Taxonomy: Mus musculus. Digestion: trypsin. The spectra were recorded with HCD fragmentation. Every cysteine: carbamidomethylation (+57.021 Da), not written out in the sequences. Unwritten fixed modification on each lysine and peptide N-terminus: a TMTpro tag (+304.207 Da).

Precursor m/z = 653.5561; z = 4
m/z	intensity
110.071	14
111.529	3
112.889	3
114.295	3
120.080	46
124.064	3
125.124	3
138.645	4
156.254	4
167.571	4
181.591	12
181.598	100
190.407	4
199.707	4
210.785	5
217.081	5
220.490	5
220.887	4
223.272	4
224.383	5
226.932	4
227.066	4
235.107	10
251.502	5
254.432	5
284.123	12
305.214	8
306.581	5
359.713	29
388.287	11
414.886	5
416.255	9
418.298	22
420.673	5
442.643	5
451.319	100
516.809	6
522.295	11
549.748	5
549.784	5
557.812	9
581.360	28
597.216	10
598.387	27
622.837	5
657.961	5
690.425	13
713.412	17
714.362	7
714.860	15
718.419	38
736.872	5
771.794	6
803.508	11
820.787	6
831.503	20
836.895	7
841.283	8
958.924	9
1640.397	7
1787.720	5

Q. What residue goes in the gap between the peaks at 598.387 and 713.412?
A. For a gap of 115.025, the match is aspartate (D), with residue mass 115.027.

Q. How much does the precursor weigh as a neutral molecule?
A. Neutral mass = 4 × (m/z − 1.00728) = 2610.195 Da.

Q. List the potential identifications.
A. IYHLPDAES[Phospho]DEDEDFK (confidence 99%)

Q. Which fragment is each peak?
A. 451.319 -> y1; 598.387 -> y2; 713.412 -> y3; 418.298 -> b1; 581.360 -> b2; 718.419 -> b3; 359.713 -> b3++; 831.503 -> b4; 416.255 -> b4++; 522.295 -> b6++; 557.812 -> b7++; 714.362 -> b10-H3PO4++; 690.425 -> a3; 803.508 -> a4; 284.123 -> int(PDA); 110.071 -> immonium H; 120.080 -> immonium F; 305.214 -> tag ion

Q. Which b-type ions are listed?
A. b1, b2, b3, b4, b6 and b7.

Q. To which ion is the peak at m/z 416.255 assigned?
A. The m/z 416.255 peak is b4++, meaning the first 4 residues (IYHL), charge 2+.

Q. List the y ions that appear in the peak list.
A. y1, y2 and y3.

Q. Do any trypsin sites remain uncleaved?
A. No site was missed.